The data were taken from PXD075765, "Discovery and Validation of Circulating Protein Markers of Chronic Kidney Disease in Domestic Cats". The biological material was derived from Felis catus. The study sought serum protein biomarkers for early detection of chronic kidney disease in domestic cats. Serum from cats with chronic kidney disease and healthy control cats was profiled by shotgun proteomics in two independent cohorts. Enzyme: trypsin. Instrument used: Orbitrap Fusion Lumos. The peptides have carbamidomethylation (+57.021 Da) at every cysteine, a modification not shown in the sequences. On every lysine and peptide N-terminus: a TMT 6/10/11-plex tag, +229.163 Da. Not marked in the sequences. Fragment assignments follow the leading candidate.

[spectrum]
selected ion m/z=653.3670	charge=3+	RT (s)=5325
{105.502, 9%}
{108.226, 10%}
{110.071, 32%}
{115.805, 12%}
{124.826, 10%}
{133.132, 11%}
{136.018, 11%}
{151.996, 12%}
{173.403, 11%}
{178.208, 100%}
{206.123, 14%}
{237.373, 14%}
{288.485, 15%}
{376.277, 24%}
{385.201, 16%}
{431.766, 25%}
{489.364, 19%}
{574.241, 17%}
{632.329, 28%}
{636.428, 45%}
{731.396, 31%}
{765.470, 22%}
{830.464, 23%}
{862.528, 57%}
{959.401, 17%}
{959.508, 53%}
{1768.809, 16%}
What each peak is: 376.277: y1 +K | 489.364: y2 +L | 636.428: y3 +F | 765.470: y4 +E | 862.528: y5 +P | 431.766: y5^2+ | 632.329: b4 | 731.396: b5 +V | 830.464: b6 +V | 959.508: b7 +E | 110.071: imm. H
Potential peptides:
#1 PSSMVVEHPEFLK (prob. 0.99)
Modified residues: only the fixed ones
Chemical formula: C84[13C]8H146N18[15N]2O24S
Error: +2.2 ppm
Share of listed intensity explained: 55%
Source protein: Gelsolin (GSN, A0ABI7X3H6)
Residues: 58-70
Measured neutral mass: 1957.079 Da